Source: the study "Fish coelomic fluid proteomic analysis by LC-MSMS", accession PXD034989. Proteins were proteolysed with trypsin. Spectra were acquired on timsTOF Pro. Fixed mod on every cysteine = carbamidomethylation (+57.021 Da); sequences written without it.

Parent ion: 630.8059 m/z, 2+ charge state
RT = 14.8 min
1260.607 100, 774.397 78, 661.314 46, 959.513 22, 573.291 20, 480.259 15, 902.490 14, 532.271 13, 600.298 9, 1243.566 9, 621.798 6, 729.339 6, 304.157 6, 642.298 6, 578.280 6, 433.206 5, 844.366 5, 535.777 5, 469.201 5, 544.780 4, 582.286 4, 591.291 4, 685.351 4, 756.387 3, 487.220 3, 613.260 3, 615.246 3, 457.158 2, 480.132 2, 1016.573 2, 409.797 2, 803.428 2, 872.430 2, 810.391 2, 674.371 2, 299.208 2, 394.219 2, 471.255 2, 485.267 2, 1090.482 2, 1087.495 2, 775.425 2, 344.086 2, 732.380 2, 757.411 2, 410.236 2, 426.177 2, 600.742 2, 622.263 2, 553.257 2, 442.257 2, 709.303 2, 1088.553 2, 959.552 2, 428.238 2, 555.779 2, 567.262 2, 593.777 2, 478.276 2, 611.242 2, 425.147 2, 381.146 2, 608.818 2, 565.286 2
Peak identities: {"299.21": "GKL internal", "304.16": "y2+", "433.21": "y3+", "469.20": "b5-H2O+", "471.26": "y8-H2O++", "480.26": "y8++", "487.22": "b5+", "532.27": "y4+", "535.78": "y9-H2O++", "544.78": "y9++", "573.29": "y10++", "582.29": "b6-H2O+", "600.30": "b6+", "621.80": "parent-H2O++", "661.31": "y5+", "729.34": "b7+", "756.39": "y6-H2O+", "774.40": "y6+", "810.39": "b8-H2O+", "902.49": "y7+", "959.51": "y8+", "1088.55": "y9+", "1260.61": "parent+"}
Possible sequences: {"DGEGKLEVEER": "near certain, 99%"}
Modified residues: none
Elemental formula: C51H85N15O22
Monoisotopic mass: 1259.5994 Da
Precursor error: -1.7 ppm
Share of listed intensity explained: 79%
Cleavages seen: 9 of 10
Observed mass: 1259.597 Da
Order taken from the database: E10-R11